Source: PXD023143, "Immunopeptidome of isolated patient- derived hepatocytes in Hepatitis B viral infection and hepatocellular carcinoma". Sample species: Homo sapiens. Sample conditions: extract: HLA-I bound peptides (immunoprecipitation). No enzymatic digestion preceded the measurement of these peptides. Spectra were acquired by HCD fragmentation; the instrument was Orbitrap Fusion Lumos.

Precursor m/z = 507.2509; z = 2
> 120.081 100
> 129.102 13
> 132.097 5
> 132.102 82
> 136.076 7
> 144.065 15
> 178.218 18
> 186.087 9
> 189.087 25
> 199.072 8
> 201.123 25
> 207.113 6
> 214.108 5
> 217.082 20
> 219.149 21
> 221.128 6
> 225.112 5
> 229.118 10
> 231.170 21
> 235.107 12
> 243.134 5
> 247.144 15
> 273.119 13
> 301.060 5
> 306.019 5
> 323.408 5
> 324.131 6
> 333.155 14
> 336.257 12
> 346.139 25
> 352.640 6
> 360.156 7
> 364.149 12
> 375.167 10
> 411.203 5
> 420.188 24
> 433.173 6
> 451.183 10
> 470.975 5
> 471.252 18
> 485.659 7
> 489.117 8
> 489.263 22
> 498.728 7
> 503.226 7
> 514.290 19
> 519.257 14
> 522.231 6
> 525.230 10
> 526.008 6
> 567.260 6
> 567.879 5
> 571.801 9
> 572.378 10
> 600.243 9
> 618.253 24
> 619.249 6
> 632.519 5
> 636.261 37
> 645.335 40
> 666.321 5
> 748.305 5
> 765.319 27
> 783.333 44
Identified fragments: 120.081 is Imm-F; 132.102 is y1; 783.333 is b7; 636.261 is b6; 765.319 is b7-H2O; 346.139 is b3-H2O; 189.087 is a2; 618.253 is b6-H2O; 420.188 is int FSGQ; 231.170 is y2; 219.149 is int FV-CO; 217.082 is b2; 247.144 is int FV; 333.155 is int GQF; 273.119 is int SGQ; 364.149 is b3; 235.107 is int FS; 451.183 is b4; 186.087 is int GQ; 199.072 is b2-H2O; 433.173 is b4-H2O; 207.113 is int FS-CO
Candidate peptides:
- DTFSGQFVL (confidence 0.99)
Modified residues: none; Theoretical neutral mass: 1012.4866 Da; Precursor error: +0.7 ppm; Explained intensity: 58%; Cleavages seen: 6 of 8; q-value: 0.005; From protein: MORN repeat-containing protein 1 (MORN1, Q5T089); Position in protein: 84-92; Neutral mass: 1012.487 Da